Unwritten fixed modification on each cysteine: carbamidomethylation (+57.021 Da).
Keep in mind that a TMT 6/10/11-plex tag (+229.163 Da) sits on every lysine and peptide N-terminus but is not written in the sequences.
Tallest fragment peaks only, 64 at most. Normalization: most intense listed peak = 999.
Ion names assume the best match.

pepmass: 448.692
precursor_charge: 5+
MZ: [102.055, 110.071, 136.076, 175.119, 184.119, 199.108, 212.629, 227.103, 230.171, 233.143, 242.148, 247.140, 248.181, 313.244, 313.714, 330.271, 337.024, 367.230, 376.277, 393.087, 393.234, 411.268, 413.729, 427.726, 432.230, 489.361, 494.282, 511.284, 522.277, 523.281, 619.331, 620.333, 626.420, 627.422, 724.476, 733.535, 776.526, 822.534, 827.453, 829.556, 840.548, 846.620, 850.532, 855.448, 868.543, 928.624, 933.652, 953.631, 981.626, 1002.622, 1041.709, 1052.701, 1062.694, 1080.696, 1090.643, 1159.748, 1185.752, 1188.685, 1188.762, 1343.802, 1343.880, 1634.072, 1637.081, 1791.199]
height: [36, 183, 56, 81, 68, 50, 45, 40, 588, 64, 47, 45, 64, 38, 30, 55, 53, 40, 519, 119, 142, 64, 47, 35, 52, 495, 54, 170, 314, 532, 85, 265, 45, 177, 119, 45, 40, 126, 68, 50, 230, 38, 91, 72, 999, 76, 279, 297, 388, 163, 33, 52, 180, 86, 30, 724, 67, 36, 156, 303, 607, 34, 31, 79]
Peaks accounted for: 376.277 y1 +K | 733.535 y2 +K | 846.620 y3 +L | 933.652 y4 +S | 1062.694 y5 +E | 1159.748 y6 +P | 367.230 b1 +H | 184.119 b1^2 | 212.629 b2^2 +G | 511.284 b3 +S | 868.543 b4 +K | 981.626 b5 +L | 1080.696 b6 +V | 247.140 b3-H2O^2 | 850.532 b4-H2O | 840.548 a4 | 953.631 a5 | 1052.701 a6 | 102.055 immonium E | 110.071 immonium H | 230.171 cleaved tag
Rank 1: HGSKLVPESLKK
Estimated probability: 0.99
Not ruled out: n/a
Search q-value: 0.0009
Source protein: Spartin (SPART, Q8N0X7)
Protein positions: 516-527
Measured neutral mass: 2238.424 Da

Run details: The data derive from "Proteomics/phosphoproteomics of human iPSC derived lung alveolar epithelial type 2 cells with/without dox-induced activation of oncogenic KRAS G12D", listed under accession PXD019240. In terms of species, the sample is from Homo sapiens. Digestion enzyme: trypsin. These spectra were measured on Q Exactive HF-X. Where isotope peaks gave a fragment's charge, it was converted to its singly charged m/z.